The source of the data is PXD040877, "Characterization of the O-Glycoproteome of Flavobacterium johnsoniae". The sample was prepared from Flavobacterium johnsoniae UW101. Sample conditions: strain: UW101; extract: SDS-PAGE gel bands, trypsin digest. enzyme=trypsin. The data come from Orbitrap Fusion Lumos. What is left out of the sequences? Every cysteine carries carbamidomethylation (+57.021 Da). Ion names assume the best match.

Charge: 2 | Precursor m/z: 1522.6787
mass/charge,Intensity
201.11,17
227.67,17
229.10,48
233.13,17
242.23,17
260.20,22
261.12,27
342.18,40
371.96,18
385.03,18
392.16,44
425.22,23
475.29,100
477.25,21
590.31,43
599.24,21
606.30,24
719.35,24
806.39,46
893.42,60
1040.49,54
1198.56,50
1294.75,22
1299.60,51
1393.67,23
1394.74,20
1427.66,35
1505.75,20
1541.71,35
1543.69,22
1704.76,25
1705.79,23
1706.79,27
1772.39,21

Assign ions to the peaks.
260.20 y2, 475.29 y5, 590.31 y6, 719.35 y7, 806.39 y8, 893.42 y9, 1040.49 y10, 1198.56 y12, 1299.60 y13, 1427.66 y15, 1541.71 y16, 1704.76 y17, 261.12 b2, 392.16 b3, 606.30 b5, 233.13 a2, 201.11 internal PM-CO, 229.10 internal PM, 342.18 internal PML

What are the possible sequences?
YPMLTSM[+15.9949]QGTDVYNGATGTFSSEDGGTIK
Estimated probability: 98%

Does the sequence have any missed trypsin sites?
Missed sites: 0.

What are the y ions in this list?
y2, y5, y6, y7, y8, y9, y10, y12, y13, y15, y16 and y17.

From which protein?
Candidate pectin or pectate lyase (Fjoh_1231, A5FKK5), residues 379 to 407.